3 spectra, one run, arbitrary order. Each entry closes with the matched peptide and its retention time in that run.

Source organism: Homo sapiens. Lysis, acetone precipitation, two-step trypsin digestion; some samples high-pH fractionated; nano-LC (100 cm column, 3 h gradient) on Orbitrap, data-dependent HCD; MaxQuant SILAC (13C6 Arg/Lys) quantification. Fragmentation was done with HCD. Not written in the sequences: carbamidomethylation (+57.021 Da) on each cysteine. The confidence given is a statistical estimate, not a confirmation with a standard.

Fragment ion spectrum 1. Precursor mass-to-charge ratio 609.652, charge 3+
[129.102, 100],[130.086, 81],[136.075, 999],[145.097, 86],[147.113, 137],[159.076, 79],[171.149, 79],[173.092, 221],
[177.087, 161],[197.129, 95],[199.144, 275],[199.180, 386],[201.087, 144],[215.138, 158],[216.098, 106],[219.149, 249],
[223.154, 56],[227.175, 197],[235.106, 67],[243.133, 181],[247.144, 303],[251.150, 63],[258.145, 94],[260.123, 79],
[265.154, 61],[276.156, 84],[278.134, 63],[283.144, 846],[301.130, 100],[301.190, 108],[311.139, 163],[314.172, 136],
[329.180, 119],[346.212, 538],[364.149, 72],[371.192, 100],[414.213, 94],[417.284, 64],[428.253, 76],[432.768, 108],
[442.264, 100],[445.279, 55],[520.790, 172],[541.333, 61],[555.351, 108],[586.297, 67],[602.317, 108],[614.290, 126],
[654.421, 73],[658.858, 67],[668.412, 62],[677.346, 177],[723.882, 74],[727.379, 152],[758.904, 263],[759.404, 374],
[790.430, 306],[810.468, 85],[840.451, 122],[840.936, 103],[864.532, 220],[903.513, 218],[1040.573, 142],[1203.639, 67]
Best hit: FYAELYHIISSNLEK
Match probability: 0.99
Could also be: none in contention
Marked peaks:
y1 147.113
y2 276.156
y6 677.346
y7 790.430
y8 903.513
y9 1040.573
y9²⁺ 520.790
y10 1203.639
y10²⁺ 602.317
y11²⁺ 658.858
y13²⁺ 758.904
b2 311.139
y1-H2O 129.102
y1-NH3 130.086
y2-H2O 258.145
a2 283.144
internal-AEL 314.172
internal-YAE 364.149
internal-LYH 414.213
imm Y 136.075
y13²⁺ M+1 759.404
Eluted at 72.9 min

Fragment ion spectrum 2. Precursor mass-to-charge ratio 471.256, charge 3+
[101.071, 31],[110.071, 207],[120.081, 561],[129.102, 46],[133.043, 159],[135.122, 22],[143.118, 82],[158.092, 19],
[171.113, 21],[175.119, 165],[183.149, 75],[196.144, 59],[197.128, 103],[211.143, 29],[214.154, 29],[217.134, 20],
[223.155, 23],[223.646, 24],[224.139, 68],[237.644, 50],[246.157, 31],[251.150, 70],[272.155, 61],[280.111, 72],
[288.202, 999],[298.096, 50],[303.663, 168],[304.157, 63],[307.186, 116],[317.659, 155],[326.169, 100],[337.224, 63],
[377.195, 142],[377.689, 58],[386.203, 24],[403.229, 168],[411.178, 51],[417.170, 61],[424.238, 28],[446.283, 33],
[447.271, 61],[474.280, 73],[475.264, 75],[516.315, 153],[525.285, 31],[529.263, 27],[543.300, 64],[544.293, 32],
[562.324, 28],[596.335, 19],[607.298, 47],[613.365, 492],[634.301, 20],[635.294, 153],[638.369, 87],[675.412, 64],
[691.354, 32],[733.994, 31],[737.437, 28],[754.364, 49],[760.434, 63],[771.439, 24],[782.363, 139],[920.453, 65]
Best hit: QLLHCFPLDIR
Match probability: 0.99
Could also be: none in contention
Marked peaks:
y1 175.119
y2 288.202
y3 403.229
y4 516.315
y5 613.365
y5²⁺ 307.186
y6 760.434
y8²⁺ 529.263
y1-NH3 158.092
y3-NH3 386.203
y5-NH3 596.335
b2-H2O 224.139
b3-H2O 337.224
b4-H2O 474.280
b4-NH3 475.264
b4-H2O²⁺ 237.644
b5-NH3 635.294
b5-H2O²⁺ 317.659
b6-NH3 782.363
a1 101.071
a2 214.154
internal-PL-CO 183.149
internal-PL 211.143
internal-LH-CO 223.155
internal-LH 251.150
internal-HC 298.096
internal-PLD 326.169
internal-LHC 411.178
imm H 110.071
imm F 120.081
imm C(cam) 133.043
Eluted at 61.8 min

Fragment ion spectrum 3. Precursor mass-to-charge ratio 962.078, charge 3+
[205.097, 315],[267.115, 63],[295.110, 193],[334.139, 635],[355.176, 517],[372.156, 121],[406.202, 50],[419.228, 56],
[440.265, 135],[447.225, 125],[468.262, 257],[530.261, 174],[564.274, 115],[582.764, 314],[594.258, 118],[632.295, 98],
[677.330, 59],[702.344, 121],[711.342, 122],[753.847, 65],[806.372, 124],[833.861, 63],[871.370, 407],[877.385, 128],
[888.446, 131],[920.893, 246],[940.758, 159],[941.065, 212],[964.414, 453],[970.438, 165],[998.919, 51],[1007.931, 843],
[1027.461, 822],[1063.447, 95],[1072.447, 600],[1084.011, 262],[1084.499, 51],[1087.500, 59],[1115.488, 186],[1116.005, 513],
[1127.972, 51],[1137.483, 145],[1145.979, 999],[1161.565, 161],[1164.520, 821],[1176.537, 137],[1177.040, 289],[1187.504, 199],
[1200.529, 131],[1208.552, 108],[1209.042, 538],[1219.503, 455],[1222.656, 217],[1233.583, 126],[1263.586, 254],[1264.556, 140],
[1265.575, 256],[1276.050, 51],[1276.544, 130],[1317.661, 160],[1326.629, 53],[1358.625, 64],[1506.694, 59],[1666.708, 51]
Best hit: FGELM(ox)FESSSSCGWVHGVCFSASGSR
Match probability: 0.99
Could also be: none in contention
Marked peaks:
y4 406.202
y6 564.274
y7 711.342
y8 871.370
y9 970.438
y10 1027.461
y11 1164.520
y11²⁺ 582.764
y12 1263.586
y12²⁺ 632.295
y14 1506.694
y14²⁺ 753.847
y15 1666.708
y15²⁺ 833.861
y16²⁺ 877.385
y17²⁺ 920.893
y18²⁺ 964.414
y19²⁺ 1007.931
y20²⁺ 1072.447
y21²⁺ 1145.979
y22²⁺ 1219.503
y23²⁺ 1276.050
b2 205.097
b3 334.139
b4 447.225
b5 594.258
y19-H2O²⁺ 998.919
y20-H2O²⁺ 1063.447
y22-CH4SO²⁺ 1187.504
b5-CH4SO 530.261
b6-CH4SO 677.330
b7-CH4SO 806.372
a4 419.228
internal-M(ox)F-CO 267.115
internal-M(ox)F 295.110
y23²⁺ M+1 1276.544
Eluted at 65.0 min